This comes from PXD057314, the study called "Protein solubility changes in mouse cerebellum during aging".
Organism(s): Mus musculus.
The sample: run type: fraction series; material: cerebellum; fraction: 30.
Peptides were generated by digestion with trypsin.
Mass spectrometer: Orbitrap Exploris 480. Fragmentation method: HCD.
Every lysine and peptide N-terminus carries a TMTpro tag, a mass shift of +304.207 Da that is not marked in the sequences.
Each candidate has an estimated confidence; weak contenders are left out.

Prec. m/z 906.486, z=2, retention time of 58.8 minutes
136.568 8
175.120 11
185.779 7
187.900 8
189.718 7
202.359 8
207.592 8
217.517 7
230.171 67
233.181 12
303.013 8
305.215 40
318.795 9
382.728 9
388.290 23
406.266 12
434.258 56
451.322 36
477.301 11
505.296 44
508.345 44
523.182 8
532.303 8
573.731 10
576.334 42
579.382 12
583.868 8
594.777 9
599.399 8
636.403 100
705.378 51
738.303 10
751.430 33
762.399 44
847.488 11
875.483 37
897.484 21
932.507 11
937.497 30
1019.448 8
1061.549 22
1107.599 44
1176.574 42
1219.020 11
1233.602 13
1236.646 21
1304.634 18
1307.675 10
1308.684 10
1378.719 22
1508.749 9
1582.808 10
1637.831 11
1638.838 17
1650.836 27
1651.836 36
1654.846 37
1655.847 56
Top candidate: EAAEGLGEDGAGK
Estimated confidence: near certain
Next best: none found
Modified residues: only the fixed ones | Formula: C64[13C]14H128N16[15N]4O28 | Calculated mass: 1810.9558 Da | Protein match: Capping protein inhibiting regulator of actin like (Cracdl, E9Q3M9) | Organism: Mus musculus | Precursor neutral mass: 1810.957 Da | Residues whose order the peaks leave open: none
Matched peaks:
  636.403 y4
  434.258 b1
  705.378 b4
  508.345 y2
  762.399 b5
  505.296 b2
  1107.599 y9
  576.334 b3
  1176.574 b9
  305.215 tag ion
  875.483 b6
  451.322 y1
  751.430 y5
  937.497 y7
  1378.719 y12
  1061.549 b8
  897.484 precursor-H2O++
  1236.646 y10
  1304.634 b11
  1233.602 b10
  406.266 a1
  579.382 y3
  932.507 b7
  847.488 a6
  477.301 a2
  1308.684 y11 iso1
  1307.675 y11